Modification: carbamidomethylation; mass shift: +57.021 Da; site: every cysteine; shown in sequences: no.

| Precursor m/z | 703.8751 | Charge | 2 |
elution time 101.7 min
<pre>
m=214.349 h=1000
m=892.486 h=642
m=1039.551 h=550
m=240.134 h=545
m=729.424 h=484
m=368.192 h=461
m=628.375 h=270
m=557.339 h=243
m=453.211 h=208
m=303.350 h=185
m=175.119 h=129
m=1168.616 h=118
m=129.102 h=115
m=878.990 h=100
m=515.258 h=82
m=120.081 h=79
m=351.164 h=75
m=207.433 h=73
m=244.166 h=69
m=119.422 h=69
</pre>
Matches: {"(+26)-VNQFYTAPTAIR": "fairly high"}
Modifications: an acetaldehyde adduct on the N-terminus
Calculated monoisotopic mass: 1405.7354 Da
Mass error: +0.2 ppm
Cleavages seen: 7 of 11
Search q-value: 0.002
Source protein: Acetyl-coenzyme A synthetase (acsA, B9L9V3)
Protein positions: 346-357
Measured neutral mass: 1405.736 Da
Order not fixed by the main ion series: V1-N2, P8-I11
Ions assigned: 120.081 [immonium F] | 175.119 [y1] | 240.134 [b2] | 351.164 [b3-NH3] | 368.192 [b3] | 515.258 [b4] | 557.339 [y5] | 628.375 [y6] | 729.424 [y7] | 892.486 [y8] | 1039.551 [y9]

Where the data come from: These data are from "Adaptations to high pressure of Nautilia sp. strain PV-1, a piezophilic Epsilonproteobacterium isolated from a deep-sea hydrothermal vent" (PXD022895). Biological source: Nautilia sp. PV-1. Cells lysed in Laemmli buffer with sonication and urea, SDS-PAGE gel bands trypsin-digested, peptides desalted on a precolumn and separated on a 75 µm nano column; label-free spectral counting on Q Exactive HF with nanoelectrospray. Sample conditions: strain: PV-1; material: cells; genome: NZ_CP026530. The proteins had been digested by trypsin. Recorded on Q Exactive HF.